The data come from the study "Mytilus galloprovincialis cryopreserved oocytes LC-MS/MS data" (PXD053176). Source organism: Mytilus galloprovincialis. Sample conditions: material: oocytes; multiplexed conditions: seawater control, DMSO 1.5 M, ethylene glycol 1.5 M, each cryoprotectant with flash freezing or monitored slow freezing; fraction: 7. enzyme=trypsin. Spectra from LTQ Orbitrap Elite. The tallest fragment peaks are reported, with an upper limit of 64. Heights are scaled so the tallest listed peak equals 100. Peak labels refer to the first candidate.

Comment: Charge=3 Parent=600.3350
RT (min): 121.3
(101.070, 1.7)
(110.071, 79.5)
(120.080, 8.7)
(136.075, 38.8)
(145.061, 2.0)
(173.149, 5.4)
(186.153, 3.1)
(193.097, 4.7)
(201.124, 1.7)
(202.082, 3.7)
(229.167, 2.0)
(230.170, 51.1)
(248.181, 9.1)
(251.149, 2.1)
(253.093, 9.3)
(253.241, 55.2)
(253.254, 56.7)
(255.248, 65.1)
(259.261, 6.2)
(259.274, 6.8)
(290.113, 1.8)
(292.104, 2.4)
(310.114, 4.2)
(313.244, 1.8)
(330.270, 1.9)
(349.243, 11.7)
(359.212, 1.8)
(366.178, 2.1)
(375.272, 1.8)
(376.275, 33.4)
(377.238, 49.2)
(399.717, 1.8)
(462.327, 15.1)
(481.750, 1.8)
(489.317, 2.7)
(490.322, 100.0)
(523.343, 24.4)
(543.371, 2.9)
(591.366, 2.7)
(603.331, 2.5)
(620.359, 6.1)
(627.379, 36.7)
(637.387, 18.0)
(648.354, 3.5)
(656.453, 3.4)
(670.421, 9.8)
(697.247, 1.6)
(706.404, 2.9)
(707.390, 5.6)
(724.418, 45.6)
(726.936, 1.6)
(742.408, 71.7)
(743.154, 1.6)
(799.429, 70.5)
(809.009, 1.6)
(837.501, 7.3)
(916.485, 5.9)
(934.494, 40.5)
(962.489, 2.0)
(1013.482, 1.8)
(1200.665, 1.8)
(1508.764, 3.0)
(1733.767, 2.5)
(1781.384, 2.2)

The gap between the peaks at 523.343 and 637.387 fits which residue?
The gap is 114.044, which matches asparagine (N), residue mass 114.043.

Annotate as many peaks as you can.
376.28 -> y1 +K[TMT6plex], 523.34 -> y2 +F, 637.39 -> y3 +N, 724.42 -> y4 +S, 837.50 -> y5 +I, 377.24 -> b1 +[TMT6plex]-F, 490.32 -> b2 +L, 627.38 -> b3 +H, 742.41 -> b4 +D, 799.43 -> b5 +G, 962.49 -> b6 +Y, 481.75 -> b6(2+), 620.36 -> y3-NH3, 706.40 -> y4-H2O, 707.39 -> y4-NH3, 349.24 -> a1, 462.33 -> a2, 934.49 -> a6, 201.12 -> IS internal, 202.08 -> SN internal, 251.15 -> LH internal, 253.09 -> HD internal, 310.11 -> HDG internal, 366.18 -> LHD internal, 110.07 -> Imm-H, 120.08 -> Imm-F, 136.08 -> Imm-Y, 230.17 -> intact tag

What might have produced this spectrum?
[TMT6plex]-FLHDGYISNFK[TMT6plex]
Reliability: very strong

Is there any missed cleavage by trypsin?
The peptide contains none.

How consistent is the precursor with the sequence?
The computed m/z is 600.3346; the error is therefore +0.7 ppm.

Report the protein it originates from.
Uncharacterized protein (MGAL_10B092382B, A0A8B6HP92), residues 923 to 933.